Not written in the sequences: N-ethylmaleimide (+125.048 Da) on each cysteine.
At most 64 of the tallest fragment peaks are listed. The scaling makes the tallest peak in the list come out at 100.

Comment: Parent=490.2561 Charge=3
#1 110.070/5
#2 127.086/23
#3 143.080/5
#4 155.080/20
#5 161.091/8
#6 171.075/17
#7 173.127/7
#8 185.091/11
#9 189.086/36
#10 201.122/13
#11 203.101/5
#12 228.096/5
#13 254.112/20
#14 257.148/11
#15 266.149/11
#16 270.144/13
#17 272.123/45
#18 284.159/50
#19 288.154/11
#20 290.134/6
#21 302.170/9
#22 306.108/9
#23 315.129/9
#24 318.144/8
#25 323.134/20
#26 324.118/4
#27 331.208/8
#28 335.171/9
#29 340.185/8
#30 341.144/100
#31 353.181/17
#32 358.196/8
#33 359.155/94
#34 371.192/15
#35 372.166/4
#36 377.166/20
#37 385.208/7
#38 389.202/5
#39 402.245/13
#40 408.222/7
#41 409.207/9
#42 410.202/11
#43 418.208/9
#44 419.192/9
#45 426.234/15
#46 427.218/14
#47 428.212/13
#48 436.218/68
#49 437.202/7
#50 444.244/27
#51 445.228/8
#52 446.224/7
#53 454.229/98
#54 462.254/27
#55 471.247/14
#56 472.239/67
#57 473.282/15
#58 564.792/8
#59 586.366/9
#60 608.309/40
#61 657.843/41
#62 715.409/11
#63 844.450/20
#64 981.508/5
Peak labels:
331.208: y3 +GVR
402.245: y4 +A
473.282: y5 +A
586.366: y6 +L
715.409: y7 +E
844.450: y8 +E
981.508: y9 +H
564.792: y10 2+ +F
608.309: y11 2+ +S
657.843: y12 2+ +V
471.247: y13 3+ +P
155.080: b2 +GP
127.086: a2
110.070: immonium H
Candidate peptides: {"GPVSFHEELAAGVR": 0.99}
Molecular formula: C65H101N19O20
Theoretical neutral mass: 1467.7470 Da
Error: -0.4 ppm
Share of listed intensity explained: 19%
Order not shown by the fragments: G12-R14

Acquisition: Organisms in this study: Yarrowia lipolytica and Rhodotorula toruloides. Recorded for this sample: strain: IFO0880; material: cells; method: label-free data-dependent acquisition, Orbitrap Fusion Lumos. The protease here was trypsin. Ions fragmented via HCD.